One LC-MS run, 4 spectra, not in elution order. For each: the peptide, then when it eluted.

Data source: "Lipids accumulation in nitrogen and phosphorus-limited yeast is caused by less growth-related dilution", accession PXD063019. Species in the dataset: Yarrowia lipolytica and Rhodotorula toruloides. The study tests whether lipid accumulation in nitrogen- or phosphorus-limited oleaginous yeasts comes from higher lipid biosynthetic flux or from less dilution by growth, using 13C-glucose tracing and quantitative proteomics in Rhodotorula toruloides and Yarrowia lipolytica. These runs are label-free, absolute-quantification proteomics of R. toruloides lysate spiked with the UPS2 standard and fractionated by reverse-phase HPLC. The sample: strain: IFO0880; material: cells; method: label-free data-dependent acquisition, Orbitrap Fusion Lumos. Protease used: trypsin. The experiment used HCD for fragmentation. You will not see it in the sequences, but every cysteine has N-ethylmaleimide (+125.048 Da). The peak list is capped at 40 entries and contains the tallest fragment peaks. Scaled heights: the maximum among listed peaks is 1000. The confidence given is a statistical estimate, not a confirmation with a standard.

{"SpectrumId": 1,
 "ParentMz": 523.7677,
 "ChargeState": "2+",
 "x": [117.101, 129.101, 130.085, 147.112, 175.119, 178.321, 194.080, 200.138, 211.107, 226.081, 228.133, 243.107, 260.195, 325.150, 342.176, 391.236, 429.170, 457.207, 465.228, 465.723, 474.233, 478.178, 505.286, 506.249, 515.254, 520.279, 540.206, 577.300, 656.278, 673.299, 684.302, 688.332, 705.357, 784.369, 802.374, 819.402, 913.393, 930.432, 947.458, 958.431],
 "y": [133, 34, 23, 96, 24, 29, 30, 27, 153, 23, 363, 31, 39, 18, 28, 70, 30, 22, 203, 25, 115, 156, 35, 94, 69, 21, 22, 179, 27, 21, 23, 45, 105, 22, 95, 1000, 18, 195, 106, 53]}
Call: VQNQGEMLK
Chance of being right: 99%
Ion assignments:
y1 147.112
y2 260.195
y3 391.236
y4 520.279
y5 577.300
y6 705.357
y7 819.402
y8 947.458
y8^2 474.233
b2 228.133
b3 342.176
y1-H2O 129.101
y1-NH3 130.085
y6-NH3 688.332
y7-NH3 802.374
y8-NH3 930.432
y8-H2O^2 465.228
y8-NH3^2 465.723
b2-NH3 211.107
b3-NH3 325.150
a2 200.138
precursor-NH3^2 515.254
internal-QN 243.107
internal-NQGE 429.170
RT (min): 22.7

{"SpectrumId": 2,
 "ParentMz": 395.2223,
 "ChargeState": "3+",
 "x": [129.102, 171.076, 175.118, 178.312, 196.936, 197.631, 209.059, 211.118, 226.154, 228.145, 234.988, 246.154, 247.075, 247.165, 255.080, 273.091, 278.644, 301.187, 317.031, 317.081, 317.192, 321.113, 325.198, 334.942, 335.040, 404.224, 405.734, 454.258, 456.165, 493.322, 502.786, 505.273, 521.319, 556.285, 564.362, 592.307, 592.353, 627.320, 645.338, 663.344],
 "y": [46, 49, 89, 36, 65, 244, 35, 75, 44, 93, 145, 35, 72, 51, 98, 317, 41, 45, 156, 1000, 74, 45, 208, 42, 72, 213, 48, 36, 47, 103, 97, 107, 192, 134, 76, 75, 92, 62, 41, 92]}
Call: ARPPVASTSAAR
Chance of being right: 99%
Ion assignments:
y1 175.118
y2 246.154
y3 317.192
y4 404.224
y5 505.273
y6 592.307
y7 663.344
b2 228.145
b3 325.198
b5 521.319
b6 592.353
y7-H2O 645.338
b2-NH3 211.118
a5 493.322
a6 564.362
RT (min): 16.1

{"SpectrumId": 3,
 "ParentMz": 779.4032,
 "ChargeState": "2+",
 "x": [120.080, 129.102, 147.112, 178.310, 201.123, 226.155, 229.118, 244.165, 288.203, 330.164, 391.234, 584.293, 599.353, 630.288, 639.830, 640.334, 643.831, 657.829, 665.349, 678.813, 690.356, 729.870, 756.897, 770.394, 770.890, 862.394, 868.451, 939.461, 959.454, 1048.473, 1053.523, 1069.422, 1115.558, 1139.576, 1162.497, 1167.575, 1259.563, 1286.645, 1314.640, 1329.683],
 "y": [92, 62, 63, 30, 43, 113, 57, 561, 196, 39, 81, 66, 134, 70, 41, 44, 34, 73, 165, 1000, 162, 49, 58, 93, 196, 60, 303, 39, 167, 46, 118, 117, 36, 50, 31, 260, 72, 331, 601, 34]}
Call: VETIRPGDGQNFPK
Chance of being right: 99%
Ion assignments:
y1 147.112
y2 244.165
y3 391.234
y6 690.356
y9 959.454
y10 1115.558
y12 1329.683
y12^2 665.349
y13^2 729.870
b2 229.118
b3 330.164
b5 599.353
b8 868.451
b10 1053.523
b11 1167.575
b11^2 584.293
b12 1314.640
b12^2 657.829
y1-H2O 129.102
y2-H2O 226.155
a2 201.123
a11 1139.576
a12 1286.645
precursor-H2O^2 770.394
precursor-NH3^2 770.890
immonium F 120.080
RT (min): 46.3

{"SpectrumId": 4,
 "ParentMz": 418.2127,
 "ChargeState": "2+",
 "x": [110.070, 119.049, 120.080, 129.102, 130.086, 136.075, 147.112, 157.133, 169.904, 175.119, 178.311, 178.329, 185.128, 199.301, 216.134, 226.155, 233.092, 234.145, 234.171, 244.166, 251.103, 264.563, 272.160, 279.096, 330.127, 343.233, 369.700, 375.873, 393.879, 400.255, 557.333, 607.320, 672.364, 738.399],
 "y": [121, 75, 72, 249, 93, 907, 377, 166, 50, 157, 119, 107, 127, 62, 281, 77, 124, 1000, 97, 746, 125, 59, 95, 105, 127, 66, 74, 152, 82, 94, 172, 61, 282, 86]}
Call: YDDVVPK
Chance of being right: 99%
Ion assignments:
y1 147.112
y2 244.166
y3 343.233
y5 557.333
y6 672.364
b2 279.096
y1-H2O 129.102
y1-NH3 130.086
y2-H2O 226.155
a2 251.103
internal-DDV 330.127
immonium Y 136.075
RT (min): 28.5